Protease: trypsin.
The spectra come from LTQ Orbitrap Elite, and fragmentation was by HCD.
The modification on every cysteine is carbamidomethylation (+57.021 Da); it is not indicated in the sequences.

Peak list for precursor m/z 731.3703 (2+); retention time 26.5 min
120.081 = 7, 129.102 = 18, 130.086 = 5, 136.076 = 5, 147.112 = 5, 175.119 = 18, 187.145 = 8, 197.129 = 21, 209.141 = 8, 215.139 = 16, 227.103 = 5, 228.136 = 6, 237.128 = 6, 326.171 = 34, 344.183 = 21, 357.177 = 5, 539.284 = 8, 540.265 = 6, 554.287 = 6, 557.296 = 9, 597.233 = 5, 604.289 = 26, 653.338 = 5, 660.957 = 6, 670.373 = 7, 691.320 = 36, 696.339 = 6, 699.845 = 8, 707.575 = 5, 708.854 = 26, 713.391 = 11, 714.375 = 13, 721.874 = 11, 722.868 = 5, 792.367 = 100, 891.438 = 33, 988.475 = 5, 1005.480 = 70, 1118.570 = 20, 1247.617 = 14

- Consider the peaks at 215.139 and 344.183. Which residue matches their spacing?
  Observed 129.044, residue mass 129.043, matched to glutamate (E).

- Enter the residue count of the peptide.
  13 amino acid residues.

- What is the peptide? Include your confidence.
  LTEINVTSPTCAR
Assignment confidence: 0.99

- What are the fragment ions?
  - y_1+, 175.119
- a_2+, 187.145
- b_2-H2O+, 197.129
- b_2+, 215.139
- int IN, 228.136
- b_3-H2O+, 326.171
- b_3+, 344.183
- int EIN, 357.177
- b_5-NH3+, 554.287
- y_5+, 604.289
- b_6+, 670.373
- y_6+, 691.320
- parent-NH3++, 722.868
- y_7+, 792.367
- y_8+, 891.438
- y_9+, 1005.480
- y_10+, 1118.570
- y_11+, 1247.617